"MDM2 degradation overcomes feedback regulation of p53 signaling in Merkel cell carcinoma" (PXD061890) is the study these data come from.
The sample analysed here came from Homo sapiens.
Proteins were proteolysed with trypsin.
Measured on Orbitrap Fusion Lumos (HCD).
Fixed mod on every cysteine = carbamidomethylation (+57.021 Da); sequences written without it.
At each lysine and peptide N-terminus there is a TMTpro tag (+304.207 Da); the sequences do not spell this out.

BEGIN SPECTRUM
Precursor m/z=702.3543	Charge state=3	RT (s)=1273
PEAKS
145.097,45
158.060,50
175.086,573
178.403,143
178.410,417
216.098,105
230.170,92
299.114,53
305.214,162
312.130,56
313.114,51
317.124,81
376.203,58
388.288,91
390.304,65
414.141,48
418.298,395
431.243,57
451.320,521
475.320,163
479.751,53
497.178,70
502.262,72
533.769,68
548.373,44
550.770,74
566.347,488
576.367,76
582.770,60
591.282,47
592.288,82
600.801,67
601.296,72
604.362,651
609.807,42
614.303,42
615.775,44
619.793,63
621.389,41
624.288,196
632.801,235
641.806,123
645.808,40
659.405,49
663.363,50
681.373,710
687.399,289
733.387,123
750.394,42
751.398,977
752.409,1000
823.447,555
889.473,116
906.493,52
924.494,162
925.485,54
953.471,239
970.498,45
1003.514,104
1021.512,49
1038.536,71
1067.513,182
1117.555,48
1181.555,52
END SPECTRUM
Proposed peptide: LGEM(ox)W(ox)NNTAADDK
Estimated probability: 90%
Modifications: oxidation on M4 and oxidation on W5; Formula: C77[13C]14H143N19[15N]4O31S; Bonds covered: 12 of 12; Measured neutral mass: 2104.041 Da; Order taken from the database: none
Matched peaks: internal-NT = 216.098, tag ion = 305.214, internal-W(ox)N = 317.124, a1 = 390.304, b1 = 418.298, y1 = 451.320, b2 = 475.320, y2 = 566.347, a3 = 576.367, b3 = 604.362, y3-H2O = 663.363, y3 = 681.373, b4-CH4SO = 687.399, b4-H2O = 733.387, b4 = 751.398, y4 = 752.409, y5 = 823.447, b5-CH4SO = 889.473, y6-H2O = 906.493, y6 = 924.494, b5 = 953.471, b6-CH4SO = 1003.514, y7-NH3 = 1021.512, y7 = 1038.536, b6 = 1067.513, b7-CH4SO = 1117.555, b7 = 1181.555